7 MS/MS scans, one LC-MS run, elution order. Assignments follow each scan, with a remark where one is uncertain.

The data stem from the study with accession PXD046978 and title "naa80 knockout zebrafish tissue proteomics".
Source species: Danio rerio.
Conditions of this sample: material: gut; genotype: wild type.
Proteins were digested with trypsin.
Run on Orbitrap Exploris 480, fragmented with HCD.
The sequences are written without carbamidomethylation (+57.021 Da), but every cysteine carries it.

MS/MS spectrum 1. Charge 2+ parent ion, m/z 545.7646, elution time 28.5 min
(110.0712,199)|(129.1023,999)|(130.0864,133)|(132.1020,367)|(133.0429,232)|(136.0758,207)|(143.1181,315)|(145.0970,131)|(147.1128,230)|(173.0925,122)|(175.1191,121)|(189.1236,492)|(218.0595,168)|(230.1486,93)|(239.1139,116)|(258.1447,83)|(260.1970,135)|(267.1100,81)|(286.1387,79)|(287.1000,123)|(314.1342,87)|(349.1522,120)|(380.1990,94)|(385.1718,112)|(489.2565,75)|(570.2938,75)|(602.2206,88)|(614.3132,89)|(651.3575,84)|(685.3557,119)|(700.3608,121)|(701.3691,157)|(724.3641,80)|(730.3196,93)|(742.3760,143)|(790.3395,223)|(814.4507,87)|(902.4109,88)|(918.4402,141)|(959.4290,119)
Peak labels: none
Leading candidate: no peptide assigned

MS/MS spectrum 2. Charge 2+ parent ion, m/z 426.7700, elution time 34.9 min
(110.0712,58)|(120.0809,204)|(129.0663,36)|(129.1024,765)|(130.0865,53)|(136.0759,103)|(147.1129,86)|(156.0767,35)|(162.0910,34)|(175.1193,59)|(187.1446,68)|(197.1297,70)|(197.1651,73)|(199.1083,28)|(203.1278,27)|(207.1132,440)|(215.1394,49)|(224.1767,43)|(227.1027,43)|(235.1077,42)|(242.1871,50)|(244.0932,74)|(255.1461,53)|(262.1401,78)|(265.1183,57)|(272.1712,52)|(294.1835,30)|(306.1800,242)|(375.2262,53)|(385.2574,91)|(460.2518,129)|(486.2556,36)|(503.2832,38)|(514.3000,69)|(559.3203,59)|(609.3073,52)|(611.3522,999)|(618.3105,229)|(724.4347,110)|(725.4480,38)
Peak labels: y(1) (175.1193); y(2) (272.1712); y(3) (385.2574); y(4) (514.3000); y(5) (611.3522); y(5)^2+ (306.1800); y(6) (724.4347); b(2) (242.1871); y(2)-NH3 (255.1461); b(2)-H2O (224.1767)
Leading candidate: KLPEIPR [98%]

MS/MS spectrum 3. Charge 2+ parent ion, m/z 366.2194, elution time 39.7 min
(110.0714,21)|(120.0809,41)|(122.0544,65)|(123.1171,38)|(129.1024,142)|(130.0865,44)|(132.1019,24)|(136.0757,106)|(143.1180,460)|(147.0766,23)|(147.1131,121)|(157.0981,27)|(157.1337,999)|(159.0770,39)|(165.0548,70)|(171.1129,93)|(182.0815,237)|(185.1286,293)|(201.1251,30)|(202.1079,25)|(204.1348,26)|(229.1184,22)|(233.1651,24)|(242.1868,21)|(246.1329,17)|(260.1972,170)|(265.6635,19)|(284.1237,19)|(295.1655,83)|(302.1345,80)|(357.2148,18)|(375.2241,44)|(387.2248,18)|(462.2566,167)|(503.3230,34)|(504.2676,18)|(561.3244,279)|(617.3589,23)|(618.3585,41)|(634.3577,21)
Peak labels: y(1) (147.1131); y(2) (260.1972); y(3) (375.2241); y(4) (462.2566); y(5) (561.3244); b(2) (171.1129); b(4) (357.2148); y(1)-H2O (129.1024); y(1)-NH3 (130.0865); a(2) (143.1180); a(3) (242.1868); internal VSD-H2O (284.1237); internal VSD (302.1345)
Leading candidate: GLVSDLK [85%] / another sequence or form [15%]

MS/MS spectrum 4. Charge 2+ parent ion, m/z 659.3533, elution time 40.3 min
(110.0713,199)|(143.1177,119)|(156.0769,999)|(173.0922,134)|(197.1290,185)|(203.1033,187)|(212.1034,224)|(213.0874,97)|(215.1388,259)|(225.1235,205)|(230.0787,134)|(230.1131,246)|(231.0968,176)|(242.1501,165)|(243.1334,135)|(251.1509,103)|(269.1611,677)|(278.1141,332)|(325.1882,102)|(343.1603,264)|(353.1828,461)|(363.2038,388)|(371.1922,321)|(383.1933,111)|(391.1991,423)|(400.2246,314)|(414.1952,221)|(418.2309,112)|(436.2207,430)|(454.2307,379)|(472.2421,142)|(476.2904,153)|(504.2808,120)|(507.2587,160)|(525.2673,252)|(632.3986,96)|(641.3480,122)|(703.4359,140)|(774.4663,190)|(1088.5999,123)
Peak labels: none
Leading candidate: no reliable match

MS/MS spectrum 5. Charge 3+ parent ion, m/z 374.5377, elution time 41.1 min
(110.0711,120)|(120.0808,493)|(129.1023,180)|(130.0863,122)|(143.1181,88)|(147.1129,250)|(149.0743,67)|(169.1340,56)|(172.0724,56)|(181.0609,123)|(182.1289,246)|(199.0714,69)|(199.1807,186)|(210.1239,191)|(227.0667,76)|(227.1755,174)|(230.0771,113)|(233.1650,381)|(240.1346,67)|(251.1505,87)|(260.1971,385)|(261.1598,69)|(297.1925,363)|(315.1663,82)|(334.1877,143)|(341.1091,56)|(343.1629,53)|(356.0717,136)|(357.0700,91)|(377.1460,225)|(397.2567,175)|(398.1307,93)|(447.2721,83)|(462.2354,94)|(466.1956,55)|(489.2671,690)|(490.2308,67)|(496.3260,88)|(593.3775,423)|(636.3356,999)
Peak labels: none
Leading candidate: unassigned

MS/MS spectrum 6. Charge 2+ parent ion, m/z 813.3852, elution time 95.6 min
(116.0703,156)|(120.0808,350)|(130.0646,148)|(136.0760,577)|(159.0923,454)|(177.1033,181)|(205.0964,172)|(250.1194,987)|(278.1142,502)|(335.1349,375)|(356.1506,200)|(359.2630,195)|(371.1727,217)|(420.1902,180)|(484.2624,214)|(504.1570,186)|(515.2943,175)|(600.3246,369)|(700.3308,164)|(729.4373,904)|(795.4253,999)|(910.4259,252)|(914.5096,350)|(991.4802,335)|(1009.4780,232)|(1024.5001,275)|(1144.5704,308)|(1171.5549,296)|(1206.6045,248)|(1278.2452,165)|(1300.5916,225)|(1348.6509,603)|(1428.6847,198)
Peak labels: y(3) (359.2630); y(6) (729.4373); y(8) (914.5096); y(10) (1144.5704); y(12) (1348.6509); b(2) (278.1142); b(3) (335.1349); a(2) (250.1194); internal GF-CO (177.1033); internal GF (205.0964); internal PCL (371.1727); internal PCLI (484.2624); imm. F (120.0808); imm. Y (136.0760)
Leading candidate: NYGFDDGQPCLIVK [85%] / another sequence or form [15%]

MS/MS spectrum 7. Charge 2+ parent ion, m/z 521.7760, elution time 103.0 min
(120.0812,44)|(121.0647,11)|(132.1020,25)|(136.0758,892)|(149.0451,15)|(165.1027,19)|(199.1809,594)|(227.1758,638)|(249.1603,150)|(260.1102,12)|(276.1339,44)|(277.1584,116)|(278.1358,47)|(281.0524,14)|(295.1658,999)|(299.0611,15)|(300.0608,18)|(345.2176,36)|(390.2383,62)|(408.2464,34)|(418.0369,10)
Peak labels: none
Leading candidate: unknown